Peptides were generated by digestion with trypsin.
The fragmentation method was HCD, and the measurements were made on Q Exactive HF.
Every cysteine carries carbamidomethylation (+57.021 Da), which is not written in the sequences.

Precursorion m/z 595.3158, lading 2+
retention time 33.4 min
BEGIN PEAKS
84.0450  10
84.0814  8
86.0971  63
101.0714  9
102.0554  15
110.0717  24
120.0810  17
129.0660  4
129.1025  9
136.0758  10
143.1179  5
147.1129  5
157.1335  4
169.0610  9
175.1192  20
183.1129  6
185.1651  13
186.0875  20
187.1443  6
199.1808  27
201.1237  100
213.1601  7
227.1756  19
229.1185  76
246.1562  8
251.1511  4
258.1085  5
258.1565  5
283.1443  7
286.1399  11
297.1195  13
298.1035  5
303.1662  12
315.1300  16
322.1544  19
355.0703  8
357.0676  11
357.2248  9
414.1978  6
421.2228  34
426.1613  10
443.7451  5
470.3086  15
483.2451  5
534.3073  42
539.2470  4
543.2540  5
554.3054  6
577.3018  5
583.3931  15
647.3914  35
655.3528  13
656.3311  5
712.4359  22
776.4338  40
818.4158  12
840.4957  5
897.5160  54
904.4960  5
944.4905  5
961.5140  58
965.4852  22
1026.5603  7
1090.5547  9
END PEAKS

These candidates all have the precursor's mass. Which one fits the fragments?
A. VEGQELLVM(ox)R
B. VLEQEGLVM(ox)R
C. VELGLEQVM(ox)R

Which one? A, VEGQELLVM(ox)R. The number of matched b and y ions is 13 for A, 7 for B and 6 for C.

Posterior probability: 0.99
Marked peaks:
84.0450,E-H2O immonium
86.0971,L/I immonium
101.0714,Q immonium
102.0554,E immonium
175.1192,y1
185.1651,internal-LV-CO
186.0875,internal-GQ
199.1808,internal-LL-CO
201.1237,a2
213.1601,internal-LV
227.1756,internal-LL
229.1185,b2
258.1085,internal-QE
258.1565,y2-CH4SO
286.1399,b3
297.1195,internal-EGQ-H2O
315.1300,internal-EGQ
322.1544,y2
357.2248,y3-CH4SO
414.1978,b4
421.2228,y3
443.7451,y7-H2O++
470.3086,y4-CH4SO
534.3073,y4
583.3931,y5-CH4SO
647.3914,y5
656.3311,b6
712.4359,y6-CH4SO
776.4338,y6
840.4957,y7-CH4SO
897.5160,y8-CH4SO
904.4960,y7
944.4905,y8-NH3
961.5140,y8
1026.5603,y9-CH4SO
1090.5547,y9